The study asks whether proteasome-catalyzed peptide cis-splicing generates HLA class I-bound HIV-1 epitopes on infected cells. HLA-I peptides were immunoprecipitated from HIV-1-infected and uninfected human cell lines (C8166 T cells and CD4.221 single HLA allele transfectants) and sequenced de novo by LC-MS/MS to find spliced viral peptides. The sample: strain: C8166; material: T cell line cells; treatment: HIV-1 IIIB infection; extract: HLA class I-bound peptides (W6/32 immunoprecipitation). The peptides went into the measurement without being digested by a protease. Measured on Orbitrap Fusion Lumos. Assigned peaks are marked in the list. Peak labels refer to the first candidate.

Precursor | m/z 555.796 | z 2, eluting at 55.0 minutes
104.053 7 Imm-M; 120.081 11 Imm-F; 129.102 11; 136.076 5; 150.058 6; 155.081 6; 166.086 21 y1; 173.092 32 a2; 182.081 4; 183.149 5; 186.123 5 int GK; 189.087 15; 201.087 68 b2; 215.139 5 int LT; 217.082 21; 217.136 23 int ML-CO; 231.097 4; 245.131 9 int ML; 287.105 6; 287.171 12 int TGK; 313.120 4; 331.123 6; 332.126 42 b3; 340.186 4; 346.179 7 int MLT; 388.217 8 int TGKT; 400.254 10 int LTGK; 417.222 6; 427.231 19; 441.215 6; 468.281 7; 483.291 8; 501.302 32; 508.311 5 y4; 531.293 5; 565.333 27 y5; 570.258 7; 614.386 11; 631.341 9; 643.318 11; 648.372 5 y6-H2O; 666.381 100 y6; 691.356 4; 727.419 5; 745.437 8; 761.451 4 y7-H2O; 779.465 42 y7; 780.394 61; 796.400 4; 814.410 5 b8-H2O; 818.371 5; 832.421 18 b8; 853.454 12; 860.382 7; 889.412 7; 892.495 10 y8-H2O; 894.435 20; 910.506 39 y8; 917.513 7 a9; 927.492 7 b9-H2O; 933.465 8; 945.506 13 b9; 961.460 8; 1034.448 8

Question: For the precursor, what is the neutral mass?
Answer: Result 1109.577 Da; calc: (m/z − 1.00728) × 2.

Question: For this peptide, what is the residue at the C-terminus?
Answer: Phenylalanine, F.

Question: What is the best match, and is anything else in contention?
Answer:
  AEMLTGKTLF [0.85]
  AEMITGKTLF [0.15]
These differ only by I and L, which have the same mass.